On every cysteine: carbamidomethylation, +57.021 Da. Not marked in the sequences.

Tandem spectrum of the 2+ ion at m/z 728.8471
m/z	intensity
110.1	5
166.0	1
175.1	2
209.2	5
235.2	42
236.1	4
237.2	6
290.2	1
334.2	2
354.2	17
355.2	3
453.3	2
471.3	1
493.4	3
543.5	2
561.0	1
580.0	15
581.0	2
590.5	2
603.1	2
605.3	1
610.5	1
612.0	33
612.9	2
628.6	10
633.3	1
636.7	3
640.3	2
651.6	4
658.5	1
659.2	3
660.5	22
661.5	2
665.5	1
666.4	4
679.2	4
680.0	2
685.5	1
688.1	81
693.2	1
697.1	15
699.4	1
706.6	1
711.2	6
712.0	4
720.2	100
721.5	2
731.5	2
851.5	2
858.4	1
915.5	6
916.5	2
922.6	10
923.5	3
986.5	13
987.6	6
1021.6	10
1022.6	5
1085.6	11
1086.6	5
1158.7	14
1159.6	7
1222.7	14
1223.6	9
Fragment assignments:
- 235.2: b2
- 354.2: b3-H2O
- 355.2: b3-H2O 13C
- 453.3: b4-H2O
- 471.3: b4
- 612.0: y11^2
- 633.3: y5
- 651.6: y12-H2O^2
- 660.5: y12^2
- 720.2: prec-H2O^2
- 915.5: y8
- 916.5: y8 13C
- 986.5: y9
- 987.6: y9 13C
- 1085.6: y10
- 1086.6: y10 13C
- 1222.7: y11
- 1223.6: y11 13C
First choice: HPHVAGQPHM(+15.99)SSR
Reliability: almost certain
Mass error: +0.5 ppm
Intensity explained: 53%
Bonds covered: 6 of 12
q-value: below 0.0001
Source protein: Calcium-dependent protein kinase 1 (CDPK2A, S8F5F3)
Protein positions: 106-118
Order not shown by the fragments: G6-P8, H9-R13

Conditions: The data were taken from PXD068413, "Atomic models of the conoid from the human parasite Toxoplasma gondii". Organism(s): Toxoplasma gondii. Digested with trypsin. The peptides were measured on Orbitrap Eclipse. Fragments were measured at unit resolution, so match them within 0.5 m/z.